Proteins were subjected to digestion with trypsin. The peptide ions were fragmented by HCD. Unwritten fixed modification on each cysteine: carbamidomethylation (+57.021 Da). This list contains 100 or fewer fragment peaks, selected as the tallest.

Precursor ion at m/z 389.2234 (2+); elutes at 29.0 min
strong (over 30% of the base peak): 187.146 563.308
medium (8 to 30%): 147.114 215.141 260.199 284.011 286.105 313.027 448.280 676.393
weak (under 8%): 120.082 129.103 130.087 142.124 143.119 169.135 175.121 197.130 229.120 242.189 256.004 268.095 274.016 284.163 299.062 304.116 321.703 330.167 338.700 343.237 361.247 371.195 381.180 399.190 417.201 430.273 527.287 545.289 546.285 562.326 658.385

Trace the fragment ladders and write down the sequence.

Precursor m/z 389.2234, charge 2+, neutral mass 776.432 Da.

y series, read from the C-terminus, starting from water plus a proton (19.018):
y1 147.114: +128.096 = K
y2 260.199: +113.085 = L/I
y3 361.247: +101.048 = T
y4 448.280: +87.033 = S
y5 563.308: +115.028 = possibly D
y6 676.393: +113.085 = L/I
Last y ion to MH+: 101.05 = T

Reading from the N-terminal end, the b series starts at a proton (1.007):
b2 215.141: +214.134 = a gap, perhaps L/I + T
b3 330.167: +115.026 = possibly D
b4 417.201: +87.034 = S
The last b ion falls 342.23 short of MH+ minus water, which corresponds to an unresolved gap

The steps fix TL<115.026>STLK, where a mass stands for residues that they leave open. Mass does not tell L from I, so L stands for either.

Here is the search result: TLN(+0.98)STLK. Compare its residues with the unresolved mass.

115.026 Da is N(+0.98), whose residues add up to 115.027.
The peptide's calculated mass is 776.428 Da.

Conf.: confident, 99%
Matched peaks: 129.103 [y1-H2O], 130.087 [y1-NH3], 147.114 [y1], 187.146 [a2], 197.130 [b2-H2O], 215.141 [b2], 229.120 [LN(+0.98) internal], 242.189 [y2-H2O], 260.199 [y2], 286.105 [N(+0.98)ST-H2O internal], 304.116 [N(+0.98)ST internal], 330.167 [b3], 338.700 [y6++], 343.237 [y3-H2O], 361.247 [y3], 399.190 [b4-H2O], 417.201 [b4], 430.273 [y4-H2O], 448.280 [y4], 546.285 [y5-NH3], 563.308 [y5], 658.385 [y6-H2O], 676.393 [y6]